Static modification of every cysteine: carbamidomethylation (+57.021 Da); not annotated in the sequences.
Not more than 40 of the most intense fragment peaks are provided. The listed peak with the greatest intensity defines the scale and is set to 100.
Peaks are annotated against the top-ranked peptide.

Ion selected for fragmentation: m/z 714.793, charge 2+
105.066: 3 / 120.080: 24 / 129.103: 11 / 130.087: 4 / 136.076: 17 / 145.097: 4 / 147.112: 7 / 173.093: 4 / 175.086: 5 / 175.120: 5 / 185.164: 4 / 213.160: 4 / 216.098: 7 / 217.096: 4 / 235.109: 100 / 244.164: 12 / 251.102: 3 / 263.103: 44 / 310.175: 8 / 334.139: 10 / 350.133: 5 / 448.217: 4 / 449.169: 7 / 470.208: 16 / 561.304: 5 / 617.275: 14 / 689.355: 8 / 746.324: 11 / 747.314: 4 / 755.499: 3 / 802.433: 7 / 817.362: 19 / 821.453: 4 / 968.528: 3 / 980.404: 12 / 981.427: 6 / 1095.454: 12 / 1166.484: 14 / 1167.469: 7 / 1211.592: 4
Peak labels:
147.112,y1
310.175,y2
470.208,y3
617.275,y4
746.324,y5
817.362,y6
980.404,y7
1095.454,y8
1166.484,y9
263.103,b2
334.139,b3
449.169,b4
129.103,y1-H2O
130.087,y1-NH3
235.109,a2
350.133,ADY internal
120.080,immonium F
136.076,immonium Y
Candidates:
1. DFADYAEFCYK: 99%
Formula: C66H85N13O21S
Calculated monoisotopic mass: 1427.5704 Da
Share of listed intensity explained: 75%
Order not fixed by the main ion series: D1-F2

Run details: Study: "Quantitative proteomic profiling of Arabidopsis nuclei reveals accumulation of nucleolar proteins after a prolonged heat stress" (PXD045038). Sample from Arabidopsis thaliana. Conditions of this sample: strain: Col-0; material: seedling nuclei; time: 15-day-old seedlings; medium: MS medium with 1% sucrose; extract: nuclear protein extract. Proteins were cut into peptides with trypsin. The instrument used was Q Exactive Plus.